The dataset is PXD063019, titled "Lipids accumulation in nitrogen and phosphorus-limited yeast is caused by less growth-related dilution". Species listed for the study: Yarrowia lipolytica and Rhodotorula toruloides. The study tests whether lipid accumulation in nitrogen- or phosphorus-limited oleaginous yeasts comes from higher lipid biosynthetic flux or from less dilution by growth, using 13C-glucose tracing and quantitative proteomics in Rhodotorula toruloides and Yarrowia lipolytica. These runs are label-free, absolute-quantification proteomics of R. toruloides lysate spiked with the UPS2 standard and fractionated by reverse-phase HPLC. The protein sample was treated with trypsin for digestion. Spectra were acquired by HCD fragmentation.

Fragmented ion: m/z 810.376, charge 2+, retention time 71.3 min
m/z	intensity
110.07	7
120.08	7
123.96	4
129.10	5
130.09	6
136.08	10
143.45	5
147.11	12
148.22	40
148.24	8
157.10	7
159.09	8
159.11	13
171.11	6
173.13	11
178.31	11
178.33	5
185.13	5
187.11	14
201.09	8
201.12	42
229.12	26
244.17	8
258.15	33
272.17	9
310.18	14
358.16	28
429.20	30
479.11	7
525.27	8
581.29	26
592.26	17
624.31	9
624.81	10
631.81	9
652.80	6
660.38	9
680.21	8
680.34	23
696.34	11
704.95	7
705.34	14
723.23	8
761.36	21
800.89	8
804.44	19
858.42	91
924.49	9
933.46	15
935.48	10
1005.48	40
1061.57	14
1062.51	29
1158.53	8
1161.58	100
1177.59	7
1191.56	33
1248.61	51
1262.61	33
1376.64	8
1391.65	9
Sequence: DLEAWFPHQGEYK
Confidence: very high
Alternative assignments: none found
Chemical formula: C76H102N18O22; Calculated monoisotopic mass: 1618.7416 Da; Intensity explained: 42%; Bonds covered: 9 of 12; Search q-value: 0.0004; Neutral mass: 1618.737 Da; Cleavage: one end was not made by the enzyme
Fragment ions:
110.07	7	imm. H
120.08	7	imm. F
123.96	4	?
129.10	5	y1-H2O
130.09	6	y1-NH3
136.08	10	imm. Y
143.45	5	?
147.11	12	y1
148.22	40	?
148.24	8	?
157.10	7	?
159.09	8	imm. W
159.11	13	?
171.11	6	?
173.13	11	?
178.31	11	?
178.33	5	?
185.13	5	?
187.11	14	?
201.09	8	internal EA
201.12	42	a2
229.12	26	b2
244.17	8	?
258.15	33	?
272.17	9	?
310.18	14	y2
358.16	28	b3
429.20	30	b4
479.11	7	?
525.27	8	?
581.29	26	?
592.26	17	?
624.31	9	y5
624.81	10	?
631.81	9	y10²⁺
652.80	6	?
660.38	9	?
680.21	8	?
680.34	23	?
696.34	11	?
704.95	7	?
705.34	14	?
723.23	8	?
761.36	21	y6
800.89	8	?
804.44	19	?
858.42	91	y7
924.49	9	?
933.46	15	?
935.48	10	?
1005.48	40	y8
1061.57	14	?
1062.51	29	?
1158.53	8	?
1161.58	100	?
1177.59	7	?
1191.56	33	y9
1248.61	51	?
1262.61	33	y10
1376.64	8	?
1391.65	9	y11